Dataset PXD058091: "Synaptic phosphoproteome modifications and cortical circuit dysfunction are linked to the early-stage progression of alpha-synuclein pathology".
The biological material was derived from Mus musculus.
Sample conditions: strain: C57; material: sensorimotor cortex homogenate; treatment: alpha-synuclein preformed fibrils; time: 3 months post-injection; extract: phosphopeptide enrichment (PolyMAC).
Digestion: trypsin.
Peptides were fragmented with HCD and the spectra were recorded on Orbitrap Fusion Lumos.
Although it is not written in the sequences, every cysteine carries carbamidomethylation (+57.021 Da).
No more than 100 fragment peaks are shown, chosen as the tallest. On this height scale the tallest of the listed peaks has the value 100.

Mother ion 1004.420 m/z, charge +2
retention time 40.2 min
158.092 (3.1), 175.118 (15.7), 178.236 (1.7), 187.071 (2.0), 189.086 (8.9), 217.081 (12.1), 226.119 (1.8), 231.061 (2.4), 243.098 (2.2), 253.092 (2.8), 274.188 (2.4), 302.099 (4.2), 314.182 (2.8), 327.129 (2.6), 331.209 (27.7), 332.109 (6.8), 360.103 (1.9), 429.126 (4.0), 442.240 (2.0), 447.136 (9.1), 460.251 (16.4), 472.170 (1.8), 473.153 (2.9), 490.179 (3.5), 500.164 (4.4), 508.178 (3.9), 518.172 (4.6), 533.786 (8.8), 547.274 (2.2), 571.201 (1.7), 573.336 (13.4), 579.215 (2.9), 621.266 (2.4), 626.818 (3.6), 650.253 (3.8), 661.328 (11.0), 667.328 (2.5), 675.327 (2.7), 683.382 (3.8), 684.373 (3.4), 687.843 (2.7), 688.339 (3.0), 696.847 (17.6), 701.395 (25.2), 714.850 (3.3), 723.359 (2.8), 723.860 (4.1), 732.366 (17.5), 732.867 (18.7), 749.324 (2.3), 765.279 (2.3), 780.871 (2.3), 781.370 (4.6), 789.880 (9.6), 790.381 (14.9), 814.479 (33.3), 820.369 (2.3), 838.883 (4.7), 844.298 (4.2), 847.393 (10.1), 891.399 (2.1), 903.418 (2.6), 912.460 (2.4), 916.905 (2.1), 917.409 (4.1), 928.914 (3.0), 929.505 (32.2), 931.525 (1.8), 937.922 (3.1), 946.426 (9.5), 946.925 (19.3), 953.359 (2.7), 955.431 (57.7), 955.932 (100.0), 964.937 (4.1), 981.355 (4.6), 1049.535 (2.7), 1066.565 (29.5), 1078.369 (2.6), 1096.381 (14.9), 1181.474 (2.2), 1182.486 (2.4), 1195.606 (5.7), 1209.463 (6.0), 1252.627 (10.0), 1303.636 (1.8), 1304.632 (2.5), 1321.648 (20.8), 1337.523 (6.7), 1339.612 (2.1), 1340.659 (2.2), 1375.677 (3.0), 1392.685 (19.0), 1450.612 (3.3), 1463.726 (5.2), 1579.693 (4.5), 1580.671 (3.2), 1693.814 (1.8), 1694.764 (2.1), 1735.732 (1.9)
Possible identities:
  SEDDAAS[Phospho]GEHDIQIEGVR [very strong]
Molecular formula: C77H123N24O37P
Bonds covered: 15 of 17
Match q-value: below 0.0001
Species: Mus musculus
Neutral mass: 2006.825 Da
Stretches of unproven order: S1-E2, A6-S7
Assignments: [(158.092, "y(1)-NH3"), (175.118, "y(1)"), (187.071, "DA internal"), (189.086, "a(2)"), (217.081, "b(2)"), (231.061, "DD internal"), (253.092, "HD internal"), (274.188, "y(2)"), (302.099, "DDA internal"), (314.182, "y(3)-NH3"), (331.209, "y(3)"), (332.109, "b(3)"), (360.103, "EDD internal"), (429.126, "b(4)-H2O"), (442.240, "y(4)-H2O"), (447.136, "b(4)"), (460.251, "y(4)"), (490.179, "a(5)"), (500.164, "b(5)-H2O"), (518.172, "b(5)"), (533.786, "y(9)++"), (571.201, "b(6)-H2O"), (573.336, "y(5)"), (626.818, "y(11)++"), (661.328, "y(12)-H3PO4++"), (683.382, "y(6)-H2O"), (684.373, "y(6)-NH3"), (696.847, "y(13)-H3PO4++"), (701.395, "y(6)"), (732.366, "y(14)-H3PO4++"), (732.867, "y(14)-H3PO4++ 13C"), (789.880, "y(15)-H3PO4++"), (790.381, "y(15)-H3PO4++ 13C"), (814.479, "y(7)"), (844.298, "b(9)-H3PO4"), (847.393, "y(16)-H3PO4++"), (929.505, "y(8)"), (955.431, "parent-H3PO4++"), (955.932, "parent-H3PO4++ 13C"), (981.355, "b(10)-H3PO4"), (1049.535, "y(9)-NH3"), (1066.565, "y(9)"), (1096.381, "b(11)-H3PO4"), (1195.606, "y(10)"), (1209.463, "b(12)-H3PO4"), (1252.627, "y(11)"), (1321.648, "y(12)-H3PO4"), (1337.523, "b(13)-H3PO4"), (1392.685, "y(13)-H3PO4"), (1450.612, "b(14)-H3PO4"), (1463.726, "y(14)-H3PO4"), (1735.732, "b(17)-H3PO4")]